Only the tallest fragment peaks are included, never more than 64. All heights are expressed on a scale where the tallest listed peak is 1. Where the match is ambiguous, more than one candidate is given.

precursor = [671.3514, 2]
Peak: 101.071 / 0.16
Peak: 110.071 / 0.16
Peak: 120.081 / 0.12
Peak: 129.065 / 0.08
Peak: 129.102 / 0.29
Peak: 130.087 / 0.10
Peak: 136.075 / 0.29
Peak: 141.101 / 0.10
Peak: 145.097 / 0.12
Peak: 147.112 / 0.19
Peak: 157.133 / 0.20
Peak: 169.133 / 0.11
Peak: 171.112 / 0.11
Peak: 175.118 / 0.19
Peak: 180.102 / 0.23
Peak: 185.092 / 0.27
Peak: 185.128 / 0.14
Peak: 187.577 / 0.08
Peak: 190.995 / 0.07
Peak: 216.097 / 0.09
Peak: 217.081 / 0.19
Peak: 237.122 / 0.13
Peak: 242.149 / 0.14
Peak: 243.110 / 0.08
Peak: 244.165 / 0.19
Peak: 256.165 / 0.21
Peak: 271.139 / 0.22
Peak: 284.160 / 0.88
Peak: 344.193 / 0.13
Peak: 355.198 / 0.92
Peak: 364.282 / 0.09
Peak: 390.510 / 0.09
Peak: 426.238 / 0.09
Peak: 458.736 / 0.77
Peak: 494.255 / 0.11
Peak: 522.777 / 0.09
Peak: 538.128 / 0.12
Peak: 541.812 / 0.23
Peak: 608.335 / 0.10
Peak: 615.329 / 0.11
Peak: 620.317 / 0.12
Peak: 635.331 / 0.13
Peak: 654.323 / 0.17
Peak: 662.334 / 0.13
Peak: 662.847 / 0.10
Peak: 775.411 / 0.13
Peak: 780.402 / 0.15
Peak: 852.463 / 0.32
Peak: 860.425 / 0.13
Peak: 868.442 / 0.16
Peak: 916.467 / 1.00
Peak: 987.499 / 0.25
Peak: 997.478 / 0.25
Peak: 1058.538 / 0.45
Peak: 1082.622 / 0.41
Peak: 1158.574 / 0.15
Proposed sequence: [Acetyl]-AAVAAPM[Oxidation]ASK[GG]PR (90%)
Formula: C56H96N18O18S
Error: +0.9 ppm
Explained intensity: 47%
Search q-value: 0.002
Precursor neutral mass: 1340.688 Da
Residues whose order the peaks leave open: A1-A2, P6-P11
Marked peaks: 171.112 (int. AV) | 175.118 (y1) | 185.092 (b2) | 242.149 (int. AVA) | 256.165 (a3) | 284.160 (b3) | 355.198 (b4) | 426.238 (b5) | 458.736 (y7^2+) | 494.255 (y8^2+) | 852.463 (y7-64) | 916.467 (y7) | 987.499 (y8) | 1058.538 (y9)

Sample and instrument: The sample was sourced from Arabidopsis thaliana. The peptides result from digestion with trypsin. The measurements used Q Exactive Plus as the mass spectrometer and HCD for fragmentation.